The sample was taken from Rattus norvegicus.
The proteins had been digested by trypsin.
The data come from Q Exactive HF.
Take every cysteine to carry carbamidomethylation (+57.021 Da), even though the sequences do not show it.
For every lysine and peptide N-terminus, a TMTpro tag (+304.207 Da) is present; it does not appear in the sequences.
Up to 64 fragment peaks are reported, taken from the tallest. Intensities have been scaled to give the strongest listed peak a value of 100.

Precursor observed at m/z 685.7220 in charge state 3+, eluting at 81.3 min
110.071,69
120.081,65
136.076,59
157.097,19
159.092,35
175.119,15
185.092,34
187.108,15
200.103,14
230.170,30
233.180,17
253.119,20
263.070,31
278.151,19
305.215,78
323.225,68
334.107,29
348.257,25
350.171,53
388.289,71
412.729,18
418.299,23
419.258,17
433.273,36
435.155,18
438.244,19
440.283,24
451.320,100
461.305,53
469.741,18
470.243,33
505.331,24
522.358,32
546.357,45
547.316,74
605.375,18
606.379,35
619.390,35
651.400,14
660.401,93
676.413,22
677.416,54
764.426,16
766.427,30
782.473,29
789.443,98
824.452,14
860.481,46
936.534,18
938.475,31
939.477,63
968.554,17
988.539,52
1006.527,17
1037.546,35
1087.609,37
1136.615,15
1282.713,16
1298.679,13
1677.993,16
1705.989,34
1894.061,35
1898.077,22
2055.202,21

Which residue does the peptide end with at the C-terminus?
Phenylalanine, i.e. F.

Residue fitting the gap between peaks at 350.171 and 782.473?
Delta = 432.302; match: lysine (K) with a TMTpro tag (residue mass 432.302).

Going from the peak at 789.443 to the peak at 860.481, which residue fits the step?
For a gap of 71.038, the match is alanine (A), with residue mass 71.037.

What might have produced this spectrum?
1) NAGIEAQVWKPSF - very high

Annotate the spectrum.
imm F: 120.081
imm W: 159.092
y2: 253.119
intact tag: 305.215
y3: 350.171
b1: 419.258
b3: 547.316
b4: 660.401
y4: 782.473
b5: 789.443
b6: 860.481
b12-H2O++: 936.534
y5: 968.554
b7: 988.539
b8: 1087.609
a10: 1677.993
b10: 1705.989

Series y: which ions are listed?
y2, y3, y4 and y5.

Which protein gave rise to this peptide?
Synaptopodin (Synpo, Q9Z327), residues 916 to 928.

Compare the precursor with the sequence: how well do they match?
Theory gives m/z 685.7221; the error is then -0.2 ppm.

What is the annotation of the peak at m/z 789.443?
The m/z 789.443 peak is b5, meaning the first 5 residues (NAGIE), charge 1+.